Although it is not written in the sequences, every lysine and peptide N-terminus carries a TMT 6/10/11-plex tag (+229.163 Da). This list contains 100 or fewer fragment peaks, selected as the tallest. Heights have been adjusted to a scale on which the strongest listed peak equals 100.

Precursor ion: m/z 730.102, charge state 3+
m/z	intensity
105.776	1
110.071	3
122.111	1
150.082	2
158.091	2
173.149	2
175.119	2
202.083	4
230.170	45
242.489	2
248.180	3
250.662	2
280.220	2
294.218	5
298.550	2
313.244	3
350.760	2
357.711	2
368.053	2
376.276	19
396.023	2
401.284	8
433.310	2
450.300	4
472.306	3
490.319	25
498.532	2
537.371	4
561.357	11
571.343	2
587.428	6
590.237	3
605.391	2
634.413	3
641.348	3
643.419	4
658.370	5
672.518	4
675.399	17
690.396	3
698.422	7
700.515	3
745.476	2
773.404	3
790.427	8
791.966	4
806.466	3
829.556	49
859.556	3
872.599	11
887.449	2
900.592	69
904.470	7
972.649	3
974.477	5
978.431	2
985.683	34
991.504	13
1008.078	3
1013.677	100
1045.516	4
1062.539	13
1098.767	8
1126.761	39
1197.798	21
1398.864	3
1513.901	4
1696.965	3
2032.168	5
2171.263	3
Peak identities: y1 = 376.276, y2 = 490.319, y3 = 561.357, y4 = 675.399, y5 = 790.427, y6 = 904.470, y7 = 991.504, y8 = 1062.539, b1 = 587.428, b1++ = 294.218, b2 = 700.515, b2++ = 350.760, b3 = 829.556, b4 = 900.592, b5 = 1013.677, b6 = 1126.761, b7 = 1197.798, b9 = 1398.864, b10 = 1513.901, y2-H2O = 472.306, y4-NH3 = 658.370, y5-NH3 = 773.404, y6-NH3 = 887.449, y7-NH3 = 974.477, y8-NH3 = 1045.516, a2 = 672.518, a4 = 872.599, a5 = 985.683, a6 = 1098.767, internal SN = 202.083, cleaved tag = 230.170
Proposed peptides:
#1 KLEALIASNDNANK (firm)
Modified residues: only the fixed ones; Formula: C87[13C]12H169N22[15N]3O29; Source protein: Dystonin (DST, A0A8C0N4J9); Position in protein: 5405-5418; Organism: Canis lupus; Stretches of unproven order: none

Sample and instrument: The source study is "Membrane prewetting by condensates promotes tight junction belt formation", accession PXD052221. Origin (species): Canis lupus familiaris. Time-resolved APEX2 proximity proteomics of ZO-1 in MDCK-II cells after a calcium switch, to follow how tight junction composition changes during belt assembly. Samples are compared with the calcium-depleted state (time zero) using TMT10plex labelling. Conditions of this sample: strain: MDCK-II. The sample was digested using trypsin. MS used: Orbitrap Fusion Lumos.